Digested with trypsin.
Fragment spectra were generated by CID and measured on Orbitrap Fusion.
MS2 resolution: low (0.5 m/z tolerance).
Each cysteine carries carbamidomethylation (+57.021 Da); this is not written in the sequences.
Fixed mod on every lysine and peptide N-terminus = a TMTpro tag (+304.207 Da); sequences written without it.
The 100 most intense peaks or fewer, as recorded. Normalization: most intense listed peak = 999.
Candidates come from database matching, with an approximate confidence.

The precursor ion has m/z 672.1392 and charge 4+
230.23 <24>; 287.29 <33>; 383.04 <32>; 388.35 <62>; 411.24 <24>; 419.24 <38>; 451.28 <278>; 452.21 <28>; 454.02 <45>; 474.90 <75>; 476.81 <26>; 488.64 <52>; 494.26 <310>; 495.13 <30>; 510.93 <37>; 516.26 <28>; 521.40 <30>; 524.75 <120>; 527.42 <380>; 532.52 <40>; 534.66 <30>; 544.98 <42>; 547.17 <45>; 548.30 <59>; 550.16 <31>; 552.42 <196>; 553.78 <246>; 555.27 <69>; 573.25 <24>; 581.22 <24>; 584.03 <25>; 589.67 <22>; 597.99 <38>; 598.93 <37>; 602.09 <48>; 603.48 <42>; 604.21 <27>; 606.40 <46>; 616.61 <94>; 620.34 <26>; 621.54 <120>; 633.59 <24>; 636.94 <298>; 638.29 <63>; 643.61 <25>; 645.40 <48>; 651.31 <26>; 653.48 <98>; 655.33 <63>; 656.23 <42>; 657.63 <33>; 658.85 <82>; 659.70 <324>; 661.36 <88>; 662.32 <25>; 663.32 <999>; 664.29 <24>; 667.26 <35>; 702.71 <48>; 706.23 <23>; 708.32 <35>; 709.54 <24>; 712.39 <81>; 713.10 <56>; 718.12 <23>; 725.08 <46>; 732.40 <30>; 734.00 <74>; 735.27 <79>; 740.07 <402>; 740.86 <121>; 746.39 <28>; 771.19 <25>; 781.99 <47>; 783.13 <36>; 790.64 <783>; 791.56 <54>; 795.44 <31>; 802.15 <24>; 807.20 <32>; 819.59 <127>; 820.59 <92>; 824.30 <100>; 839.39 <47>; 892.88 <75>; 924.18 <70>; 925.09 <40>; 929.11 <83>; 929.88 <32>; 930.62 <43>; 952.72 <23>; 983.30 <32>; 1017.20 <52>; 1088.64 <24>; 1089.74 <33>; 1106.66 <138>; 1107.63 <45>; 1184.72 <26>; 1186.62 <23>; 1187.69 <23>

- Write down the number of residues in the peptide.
  It has 18 residues.

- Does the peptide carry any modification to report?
  No, there is none to report.

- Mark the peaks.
  y1 +K at 451.28 | y2 +T at 552.42 | y3 +T at 653.48 | y8 at 1106.66 | y8++ at 553.78 | y10++ +KV at 819.59 | b3 +MQV at 663.32 | b8++ at 524.75 | b10++ +KV at 790.64 | y8-H2O at 1088.64 | b3-H2O at 645.40 | y1 isotope at 452.21 | b3 isotope at 664.29 | y8 isotope at 1107.63

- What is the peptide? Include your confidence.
    MQVGGDGVKVPGIDATTK [near certain, 99%]

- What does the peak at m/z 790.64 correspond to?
  The signal at m/z 790.64 corresponds to b10++, namely the first 10 residues (MQVGGDGVKV), charge 2+.